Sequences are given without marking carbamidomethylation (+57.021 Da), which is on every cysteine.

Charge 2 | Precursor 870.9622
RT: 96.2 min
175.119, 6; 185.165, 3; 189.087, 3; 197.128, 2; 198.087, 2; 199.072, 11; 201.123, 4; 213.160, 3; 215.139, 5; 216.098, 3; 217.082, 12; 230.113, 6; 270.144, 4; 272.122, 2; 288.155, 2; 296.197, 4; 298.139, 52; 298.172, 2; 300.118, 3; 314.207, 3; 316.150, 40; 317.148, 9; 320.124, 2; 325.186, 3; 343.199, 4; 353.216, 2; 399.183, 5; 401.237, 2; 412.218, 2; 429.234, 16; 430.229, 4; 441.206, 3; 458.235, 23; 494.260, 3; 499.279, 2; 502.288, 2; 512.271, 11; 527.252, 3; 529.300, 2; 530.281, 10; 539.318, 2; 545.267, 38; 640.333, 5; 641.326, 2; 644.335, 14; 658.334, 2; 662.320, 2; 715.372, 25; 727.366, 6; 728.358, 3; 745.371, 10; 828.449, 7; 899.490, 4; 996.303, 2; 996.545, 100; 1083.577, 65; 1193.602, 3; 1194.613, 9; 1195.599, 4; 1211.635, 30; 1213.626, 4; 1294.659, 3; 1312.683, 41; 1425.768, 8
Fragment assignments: 175.119 -> y1 | 458.235 -> y4 | 545.267 -> y5 | 644.335 -> y6 | 715.372 -> y7 | 828.449 -> y8 | 899.490 -> y9 | 996.545 -> y10 | 1083.577 -> y11 | 1211.635 -> y12 | 1312.683 -> y13 | 1425.768 -> y14 | 217.082 -> b2 | 316.150 -> b3 | 429.234 -> b4 | 530.281 -> b5 | 658.334 -> b6 | 745.371 -> b7 | 441.206 -> y4-17 | 527.252 -> y5-18 | 1194.613 -> y12-17 | 199.072 -> b2-18 | 298.139 -> b3-18 | 512.271 -> b5-18 | 640.333 -> b6-18 | 727.366 -> b7-18 | 189.087 -> a2 | 288.155 -> a3 | 401.237 -> a4 | 502.288 -> a5 | 185.165 -> int. VL-28 | 197.128 -> int. LT-18 | 198.087 -> int. QS-18 | 201.123 -> int. TV | 213.160 -> int. VL | 215.139 -> int. LT | 216.098 -> int. QS | 230.113 -> int. TQ | 296.197 -> int. TVL-18 | 314.207 -> int. TVL | 325.186 -> int. LTQ-18 | 343.199 -> int. LTQ | 353.216 -> int. PALA | 430.229 -> int. LTQS | 539.318 -> int. PALAVS
Hits: {"DTVLTQSPALAVSPGER": "confident"}
Modified residues: none; Calculated mass: 1739.9054 Da; Error: +2.6 ppm; Bonds covered: 13 of 16; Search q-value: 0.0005; Specificity: one end was not made by the enzyme

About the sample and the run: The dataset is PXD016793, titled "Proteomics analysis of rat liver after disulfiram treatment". The origin of the sample is Rattus norvegicus. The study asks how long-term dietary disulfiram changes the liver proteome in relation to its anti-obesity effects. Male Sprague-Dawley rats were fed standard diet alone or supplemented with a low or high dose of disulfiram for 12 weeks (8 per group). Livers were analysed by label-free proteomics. Experimental condition: strain: Sprague-Dawley; material: liver; treatment: disulfiram; dose: 100 mg/kg body weight; medium: standard diet; time: 12 weeks. For digestion, trypsin was used. Precursors were fragmented using HCD; instrument: Q Exactive.